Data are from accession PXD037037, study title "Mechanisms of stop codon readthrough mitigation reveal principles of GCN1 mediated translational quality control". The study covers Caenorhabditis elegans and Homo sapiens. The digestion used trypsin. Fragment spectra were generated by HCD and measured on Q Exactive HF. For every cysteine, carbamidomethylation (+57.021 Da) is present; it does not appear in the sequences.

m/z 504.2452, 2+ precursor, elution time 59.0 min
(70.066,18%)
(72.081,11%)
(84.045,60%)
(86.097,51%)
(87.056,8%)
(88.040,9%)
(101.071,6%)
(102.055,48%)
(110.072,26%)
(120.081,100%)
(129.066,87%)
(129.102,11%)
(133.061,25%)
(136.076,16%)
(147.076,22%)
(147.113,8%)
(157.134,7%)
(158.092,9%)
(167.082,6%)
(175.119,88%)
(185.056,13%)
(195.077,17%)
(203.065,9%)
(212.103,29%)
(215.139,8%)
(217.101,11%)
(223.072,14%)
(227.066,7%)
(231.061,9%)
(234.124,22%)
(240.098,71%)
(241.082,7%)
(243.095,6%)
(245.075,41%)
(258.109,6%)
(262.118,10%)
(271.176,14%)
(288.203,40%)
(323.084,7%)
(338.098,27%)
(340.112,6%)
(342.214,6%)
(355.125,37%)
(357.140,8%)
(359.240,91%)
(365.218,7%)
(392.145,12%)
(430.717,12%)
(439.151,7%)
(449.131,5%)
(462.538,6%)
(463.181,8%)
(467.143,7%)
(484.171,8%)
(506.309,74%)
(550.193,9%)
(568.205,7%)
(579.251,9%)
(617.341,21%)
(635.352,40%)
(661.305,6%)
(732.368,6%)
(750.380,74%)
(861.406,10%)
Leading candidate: EQDEFAIR, 99%
PTMs: none
Chemical formula: C43H66N12O16
Monoisotopic mass: 1006.4720 Da
Precursor mass error: +3.8 ppm
Share of listed intensity explained: 65%
Protein's organism: Caenorhabditis elegans
Residues the ladder does not order: E1-Q2
Peak assignments: imm(E-H2O) 84.045 | imm(L/I) 86.097 | imm(D) 88.040 | imm(Q) 101.071 | a1 102.055 | imm(F) 120.081 | y1-NH3 158.092 | y1 175.119 | int. DE-H2O 227.066 | b2-H2O 240.098 | b2-NH3 241.082 | int. DE 245.075 | b2 258.109 | y2-NH3 271.176 | y2 288.203 | y3-NH3 342.214 | b3-H2O 355.125 | y3 359.240 | int. DEF 392.145 | y7-H2O++ 430.717 | int. DEFA 463.181 | b4-H2O 484.171 | y4 506.309 | y5-H2O 617.341 | y5 635.352 | y6-H2O 732.368 | y6 750.380 | y7-NH3 861.406